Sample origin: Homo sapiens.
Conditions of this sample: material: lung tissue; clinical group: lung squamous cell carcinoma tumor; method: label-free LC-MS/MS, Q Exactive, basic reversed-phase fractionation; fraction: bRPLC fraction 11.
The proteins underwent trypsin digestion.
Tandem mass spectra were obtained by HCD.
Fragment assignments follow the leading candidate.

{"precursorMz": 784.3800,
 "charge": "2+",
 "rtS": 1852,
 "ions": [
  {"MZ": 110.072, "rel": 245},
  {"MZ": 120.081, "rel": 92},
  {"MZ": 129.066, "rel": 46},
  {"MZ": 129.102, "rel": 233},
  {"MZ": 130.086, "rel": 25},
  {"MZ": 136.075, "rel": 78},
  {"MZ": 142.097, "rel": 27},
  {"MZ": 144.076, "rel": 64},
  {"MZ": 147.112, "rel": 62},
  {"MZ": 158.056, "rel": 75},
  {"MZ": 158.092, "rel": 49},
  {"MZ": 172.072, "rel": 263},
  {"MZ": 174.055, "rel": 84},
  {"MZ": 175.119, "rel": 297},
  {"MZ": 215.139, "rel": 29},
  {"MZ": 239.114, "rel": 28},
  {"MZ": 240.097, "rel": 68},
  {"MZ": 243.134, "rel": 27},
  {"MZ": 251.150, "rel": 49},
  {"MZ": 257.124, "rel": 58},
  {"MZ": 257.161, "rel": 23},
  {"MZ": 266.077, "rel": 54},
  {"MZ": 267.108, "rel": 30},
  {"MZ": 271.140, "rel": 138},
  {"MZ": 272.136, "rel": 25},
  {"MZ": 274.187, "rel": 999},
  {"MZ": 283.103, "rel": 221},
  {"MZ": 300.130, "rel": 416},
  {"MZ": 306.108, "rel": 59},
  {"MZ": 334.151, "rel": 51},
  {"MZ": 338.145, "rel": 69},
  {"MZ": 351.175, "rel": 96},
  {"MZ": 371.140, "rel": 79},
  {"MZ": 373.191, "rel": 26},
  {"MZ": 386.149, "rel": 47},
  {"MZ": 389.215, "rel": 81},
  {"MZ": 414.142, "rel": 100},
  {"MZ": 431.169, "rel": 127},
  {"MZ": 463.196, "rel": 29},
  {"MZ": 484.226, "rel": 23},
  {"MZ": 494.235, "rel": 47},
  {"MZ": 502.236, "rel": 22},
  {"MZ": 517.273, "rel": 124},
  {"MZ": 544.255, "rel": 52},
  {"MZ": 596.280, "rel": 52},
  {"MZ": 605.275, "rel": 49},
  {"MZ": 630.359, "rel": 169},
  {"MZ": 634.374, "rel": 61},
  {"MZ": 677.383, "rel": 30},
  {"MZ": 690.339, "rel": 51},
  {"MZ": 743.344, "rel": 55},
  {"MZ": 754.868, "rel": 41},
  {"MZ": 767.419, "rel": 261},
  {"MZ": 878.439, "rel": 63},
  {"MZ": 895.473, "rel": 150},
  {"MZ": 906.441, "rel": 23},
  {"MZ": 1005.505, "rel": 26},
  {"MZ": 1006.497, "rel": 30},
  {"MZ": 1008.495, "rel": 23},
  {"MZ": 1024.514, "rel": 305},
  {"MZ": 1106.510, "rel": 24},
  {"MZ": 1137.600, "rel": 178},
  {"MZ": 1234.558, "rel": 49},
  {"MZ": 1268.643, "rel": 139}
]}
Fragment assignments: {"y1 +R": 175.12, "y2 +V": 274.19, "y3 +D": 389.22, "y4 +Q": 517.27, "y5 +L": 630.36, "y6 +H": 767.42, "y7 +Q": 895.47, "y8 +E": 1024.51, "y9 +L": 1137.60, "y10 +M": 1268.64, "b1 +(carb)-Q": 172.07, "b2 +Q": 300.13, "b3 +M": 431.17, "b4 +L": 544.26, "y1-NH3": 158.09, "y2-NH3": 257.16, "y7-NH3": 878.44, "y8-H2O": 1006.50, "y11-NH3²⁺": 690.34, "b2-NH3": 283.10, "b3-NH3": 414.14, "a1": 144.08, "a2": 272.14, "internal-LE-CO": 215.14, "internal-LE": 243.13, "internal-HL": 251.15, "internal-QML": 373.19, "internal-HLQD": 494.24, "internal-QMLE": 502.24, "imm H": 110.07}
Candidate peptides:
* (carb)-QQMLEQHLQDVR 90%
PTMs: carbamylation on the N-terminus; Formula: C64H106N22O22S; Error: -7.5 ppm; Protein match: Signal transducer and activator of transcription 3 (STAT3, P40763); Residues: 141-152; Protein's organism: Homo sapiens; Measured neutral mass: 1566.745 Da; Residues whose order the peaks leave open: none